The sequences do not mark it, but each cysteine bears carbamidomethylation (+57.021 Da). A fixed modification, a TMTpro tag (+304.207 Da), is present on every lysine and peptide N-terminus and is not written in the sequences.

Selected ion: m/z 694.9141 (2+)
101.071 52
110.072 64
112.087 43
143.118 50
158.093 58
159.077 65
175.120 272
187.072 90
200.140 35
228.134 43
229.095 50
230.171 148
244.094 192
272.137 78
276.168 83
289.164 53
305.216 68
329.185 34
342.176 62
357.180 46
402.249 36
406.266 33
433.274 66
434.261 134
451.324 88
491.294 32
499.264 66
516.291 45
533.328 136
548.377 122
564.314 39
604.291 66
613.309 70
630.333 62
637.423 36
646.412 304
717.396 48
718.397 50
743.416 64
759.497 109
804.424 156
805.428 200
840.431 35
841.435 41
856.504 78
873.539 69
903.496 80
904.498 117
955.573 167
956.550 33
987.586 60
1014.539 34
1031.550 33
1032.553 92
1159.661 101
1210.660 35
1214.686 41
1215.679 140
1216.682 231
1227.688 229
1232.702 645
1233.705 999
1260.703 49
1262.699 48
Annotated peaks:
immonium R-NH3: 112.087
y1-NH3: 158.093
y1: 175.120
y2-NH3: 272.137
y2: 289.164
intact tag: 305.216
internal-INN: 342.176
y3: 402.249
a1: 406.266
b1: 434.261
y4-NH3: 499.264
y4: 516.291
b2: 533.328
y5-NH3: 613.309
y5: 630.333
b3: 646.412
y6: 743.416
b4: 759.497
y7: 856.504
b5: 873.539
y8: 955.573
b6: 987.586
Sequence: EVLINNINR, secure, 99%
Chemical formula: C54[13C]7H106N16[15N]2O18
Calculated monoisotopic mass: 1387.8108 Da
Explained intensity: 30%
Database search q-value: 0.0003
Protein: Eukaryotic translation initiation factor 2 subunit 1 (Eif2s1, Q6ZWX6)
Location: 174-182

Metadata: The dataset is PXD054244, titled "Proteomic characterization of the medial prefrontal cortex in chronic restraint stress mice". This sample is of Mus musculus origin. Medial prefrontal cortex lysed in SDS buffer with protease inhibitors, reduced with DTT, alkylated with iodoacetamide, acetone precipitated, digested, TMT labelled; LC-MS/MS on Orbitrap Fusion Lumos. Proteins were cut into peptides with trypsin. Source instrument: Orbitrap Fusion Lumos.